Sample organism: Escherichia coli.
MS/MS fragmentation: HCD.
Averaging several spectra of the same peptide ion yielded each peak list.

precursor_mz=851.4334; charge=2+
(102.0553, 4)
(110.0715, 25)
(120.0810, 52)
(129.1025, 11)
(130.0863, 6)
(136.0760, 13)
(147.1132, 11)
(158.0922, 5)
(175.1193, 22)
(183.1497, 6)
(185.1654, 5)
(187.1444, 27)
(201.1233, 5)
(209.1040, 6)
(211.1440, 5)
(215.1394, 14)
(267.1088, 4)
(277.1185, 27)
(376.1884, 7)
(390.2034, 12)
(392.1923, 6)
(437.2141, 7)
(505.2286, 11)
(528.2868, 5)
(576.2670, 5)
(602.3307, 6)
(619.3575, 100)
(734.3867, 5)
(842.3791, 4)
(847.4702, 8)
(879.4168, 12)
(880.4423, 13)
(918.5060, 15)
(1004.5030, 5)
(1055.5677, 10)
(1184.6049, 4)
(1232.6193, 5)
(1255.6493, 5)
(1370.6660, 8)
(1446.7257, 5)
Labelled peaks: 619.3575: y5; 120.0810: immonium F; 110.0715: immonium H; 175.1193: y1; 918.5060: y8; 136.0760: immonium Y; 1055.5677: y9; 1370.6660: y12; 847.4702: y7; 376.1884: internal-FID; 437.2141: internal-HALD; 602.3307: y5-NH3; 392.1923: y3-NH3; 209.1040: internal-HA; 183.1497: internal-PI-CO; 528.2868: y9 2+; 1255.6493: y11; 158.0922: y1-NH3; 211.1440: internal-PI; 734.3867: y6; 267.1088: internal-EH; 102.0553: immonium E; 1184.6049: y10
Possible identities:
  AFIDAEHALDPIYAR (0.99)
Mods: none | Bonds covered: 9 of 14 | Protein: Protein RecA (recA, P0A7G6) | Order not shown by the fragments: A1-I3, P11-A14